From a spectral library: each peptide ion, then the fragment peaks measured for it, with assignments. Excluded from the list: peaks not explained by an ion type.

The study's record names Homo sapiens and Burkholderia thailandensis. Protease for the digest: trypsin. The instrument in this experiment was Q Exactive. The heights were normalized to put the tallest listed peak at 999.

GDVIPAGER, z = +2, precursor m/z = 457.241
529.273 999 [y5]
272.124 404 [b3]
265.140 141 [y5++]
244.129 100 [a3]
642.357 96 [y6]
175.119 87 [y1]
512.248 52 [y5-NH3]
432.220 46 [y4]
173.056 37 [b2]
226.119 35 [PAG internal]
511.264 28 [y5-H2O]
357.214 27 [a4]
741.423 22 [y7]
339.202 21 [IPAG internal]
355.161 19 [PAGE internal]
361.184 19 [y3]
169.097 17 [PA internal]
385.207 15 [b4]
344.155 14 [y3-NH3]
321.682 12 [y6++]
141.102 12 [PA-CO internal]
Est. probability: 99%

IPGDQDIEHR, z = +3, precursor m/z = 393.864
312.178 999 [y2]
533.750 941 [y9++]
175.119 826 [y1]
441.221 765 [y3]
356.502 735 [y9+++ isotope]
356.168 732 [y9+++]
513.195 730 [PGDQD internal]
110.072 450 [immonium H]
969.438 439 [y8]
485.222 355 [y8++]
554.306 355 [y4]
270.108 317 [PGD internal]
669.334 285 [y5]
102.055 250 [immonium E]
390.684 217 [y6-NH3++]
101.071 211 [immonium Q]
398.165 202 [PGDQ internal]
277.657 169 [y4++]
423.208 128 [y3-H2O]
797.388 120 [y6]
390.193 119 [y6-H2O++]
780.363 119 [y6-NH3]
156.593 92 [y2++]
456.714 87 [y7++]
626.272 85 [b6]
476.712 84 [y8-NH3++]
112.087 84 [immonium R-NH3]
416.140 81 [GDQD internal]
212.108 80 [y3-H2O++]
183.149 79 [a2]
912.411 67 [y7]
158.093 66 [y1-NH3]
365.187 65 [b4-H2O]
476.220 60 [y8-H2O++]
Est. probability: 99%